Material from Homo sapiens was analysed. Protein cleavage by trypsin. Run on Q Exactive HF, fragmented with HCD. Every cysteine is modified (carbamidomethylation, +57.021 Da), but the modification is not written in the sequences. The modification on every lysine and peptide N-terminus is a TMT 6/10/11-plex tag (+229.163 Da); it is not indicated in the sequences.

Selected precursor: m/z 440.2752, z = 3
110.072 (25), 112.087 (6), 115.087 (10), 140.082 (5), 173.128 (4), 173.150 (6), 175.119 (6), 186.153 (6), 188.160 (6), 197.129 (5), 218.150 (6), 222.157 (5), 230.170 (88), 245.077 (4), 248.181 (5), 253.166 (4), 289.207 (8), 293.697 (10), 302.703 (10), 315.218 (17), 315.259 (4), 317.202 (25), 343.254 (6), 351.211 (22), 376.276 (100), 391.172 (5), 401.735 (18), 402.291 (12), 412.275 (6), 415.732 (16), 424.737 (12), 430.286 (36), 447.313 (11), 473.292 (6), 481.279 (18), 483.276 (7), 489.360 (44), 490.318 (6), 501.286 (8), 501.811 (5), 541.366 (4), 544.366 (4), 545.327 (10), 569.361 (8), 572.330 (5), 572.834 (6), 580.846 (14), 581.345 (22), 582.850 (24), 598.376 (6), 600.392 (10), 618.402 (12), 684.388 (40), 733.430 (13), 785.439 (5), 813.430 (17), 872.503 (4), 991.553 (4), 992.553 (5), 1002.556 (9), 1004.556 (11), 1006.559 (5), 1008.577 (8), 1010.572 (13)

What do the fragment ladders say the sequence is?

For precursor m/z 440.2752 and charge 3+: neutral mass 1317.804 Da.

y ladder, starting at 19.018 for water plus a proton, read from the C-terminus:
y1 376.276: +357.258 = K(+229.16)
y2 489.360: +113.084 = L/I
y3 618.402: +129.042 = E
y4 733.430: +115.028 = D
Delta mass, final y ion to intact peptide (MH+): 585.38 = residues left unassigned

b ladder (N-terminus first), start = proton (1.007):
b1 317.202: +316.195 = S with the terminal +229.16
b2 430.286: +113.084 = L/I

Across the two ladders, b 430.286 to the complement of y 733.430: 156.10 = R

Spectrum assigned to SIRDEIK (calc. 1317.802 Da). Caveat: nothing in these steps tells L from I.

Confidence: secure, 99%
Matched peaks: 112.087 = immonium R-NH3, 230.170 = tag ion, 245.077 = int. DE, 289.207 = a1, 293.697 = b3²⁺, 317.202 = b1, 351.211 = b4²⁺, 376.276 = y1, 402.291 = a2, 412.275 = b2-H2O, 415.732 = b5²⁺, 430.286 = b2, 489.360 = y2, 501.811 = y6²⁺, 569.361 = b3-NH3, 600.392 = y3-H2O, 618.402 = y3, 684.388 = b4-NH3, 733.430 = y4, 813.430 = b5-NH3, 872.503 = y5-NH3